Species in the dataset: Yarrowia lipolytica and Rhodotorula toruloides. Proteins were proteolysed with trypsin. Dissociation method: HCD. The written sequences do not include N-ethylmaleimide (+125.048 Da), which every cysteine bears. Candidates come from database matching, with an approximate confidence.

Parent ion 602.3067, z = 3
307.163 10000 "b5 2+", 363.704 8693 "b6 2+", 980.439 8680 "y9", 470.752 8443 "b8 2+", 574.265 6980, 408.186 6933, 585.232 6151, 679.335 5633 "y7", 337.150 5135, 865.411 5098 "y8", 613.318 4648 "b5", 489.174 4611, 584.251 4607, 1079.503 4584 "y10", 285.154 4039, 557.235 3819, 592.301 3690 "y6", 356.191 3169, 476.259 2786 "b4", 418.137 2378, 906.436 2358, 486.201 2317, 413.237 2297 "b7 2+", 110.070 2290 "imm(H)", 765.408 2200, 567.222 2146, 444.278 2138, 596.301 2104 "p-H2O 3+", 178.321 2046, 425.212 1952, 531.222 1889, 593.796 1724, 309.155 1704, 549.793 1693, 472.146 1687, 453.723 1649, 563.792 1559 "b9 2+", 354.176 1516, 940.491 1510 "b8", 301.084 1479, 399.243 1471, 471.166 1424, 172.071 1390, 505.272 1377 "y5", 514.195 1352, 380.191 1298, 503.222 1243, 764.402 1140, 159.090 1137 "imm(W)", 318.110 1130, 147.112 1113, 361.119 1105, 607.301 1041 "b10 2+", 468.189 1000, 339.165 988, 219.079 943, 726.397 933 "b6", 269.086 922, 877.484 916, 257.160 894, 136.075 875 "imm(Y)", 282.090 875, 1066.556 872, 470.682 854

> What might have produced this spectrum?
RGYVHLVDWSSSGVSR (prob. 99%)

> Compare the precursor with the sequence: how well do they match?
Calc. m/z 602.3078, error -1.9 ppm.

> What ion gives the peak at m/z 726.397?
m/z: 726.397 | Ion: b6 | Description: the first 6 residues (RGYVHL), charge 1+

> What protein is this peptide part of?
Uncharacterized protein (AAT19DRAFT_14731, A0A2T0A8N6, Rhodotorula toruloides), residues 572 to 587 (other genes whose proteins hold it: 3).